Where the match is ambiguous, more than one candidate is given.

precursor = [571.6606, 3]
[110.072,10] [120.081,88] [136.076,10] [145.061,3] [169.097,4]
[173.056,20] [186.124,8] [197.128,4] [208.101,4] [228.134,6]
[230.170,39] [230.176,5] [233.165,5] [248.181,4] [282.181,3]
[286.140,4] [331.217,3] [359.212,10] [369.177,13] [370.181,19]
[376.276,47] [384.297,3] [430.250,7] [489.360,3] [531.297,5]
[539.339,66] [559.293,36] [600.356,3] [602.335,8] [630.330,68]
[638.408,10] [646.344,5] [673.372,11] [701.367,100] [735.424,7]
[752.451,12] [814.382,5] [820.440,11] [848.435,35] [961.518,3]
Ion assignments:
* 376.276 = y1 +K[+229.1629]
* 539.339 = y2 +Y
* 638.408 = y3 +V
* 752.451 = y4 +N
* 359.212 = b1 +[+229.1629]-E
* 430.250 = b2 +A
* 559.293 = b3 +E
* 630.330 = b4 +A
* 701.367 = b5 +A
* 848.435 = b6 +F
* 961.518 = b7 +L
* 735.424 = y4-NH3
* 331.217 = a1
* 531.297 = a3
* 602.335 = a4
* 673.372 = a5
* 820.440 = a6
* 228.134 = int(LN)
* 120.081 = F immonium
* 136.076 = Y immonium
* 230.170 = whole tag
Best candidate: [+229.1629]-EAEAAFLNVYK[+229.1629] (99%)
Modifications: a TMT 6/10/11-plex tag on the N-terminus and a TMT 6/10/11-plex tag on K11
Share of listed intensity explained: 82%
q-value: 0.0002
Order not shown by the fragments: none

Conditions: Sample organism: Homo sapiens. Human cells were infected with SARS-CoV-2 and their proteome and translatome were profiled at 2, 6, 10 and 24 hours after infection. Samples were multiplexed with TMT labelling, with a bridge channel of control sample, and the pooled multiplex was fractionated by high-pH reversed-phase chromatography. Proteolytic enzyme: trypsin. Run on Q Exactive HF, fragmented with HCD.